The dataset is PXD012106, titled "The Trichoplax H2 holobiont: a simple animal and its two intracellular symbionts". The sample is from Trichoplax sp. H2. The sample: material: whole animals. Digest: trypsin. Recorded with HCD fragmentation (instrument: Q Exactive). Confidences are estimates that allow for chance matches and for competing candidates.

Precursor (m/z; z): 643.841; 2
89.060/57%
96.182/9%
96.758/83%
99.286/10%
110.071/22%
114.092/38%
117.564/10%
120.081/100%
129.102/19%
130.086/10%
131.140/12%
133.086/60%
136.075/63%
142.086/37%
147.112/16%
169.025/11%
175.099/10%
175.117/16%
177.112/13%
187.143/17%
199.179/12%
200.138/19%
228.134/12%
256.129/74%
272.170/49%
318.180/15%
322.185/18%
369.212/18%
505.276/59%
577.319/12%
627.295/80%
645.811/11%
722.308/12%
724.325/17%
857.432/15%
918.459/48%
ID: [Acetyl]-VNLGDQLPNFK (prob. 99%)
Explained intensity: 40% | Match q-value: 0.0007 | Protein: Thioredoxin domain-containing protein (TRIADDRAFT_49888, B3RP43) | Residues whose order the peaks leave open: G4-L7, P8-F10
Explained peaks: 114.092 is a1+, 120.081 is Imm-F, 129.102 is y1-H2O+, 130.086 is y1-NH3+, 142.086 is b1+, 147.112 is y1+, 228.134 is a2+, 256.129 is b2+, 369.212 is b3+, 505.276 is y4+, 918.459 is y8+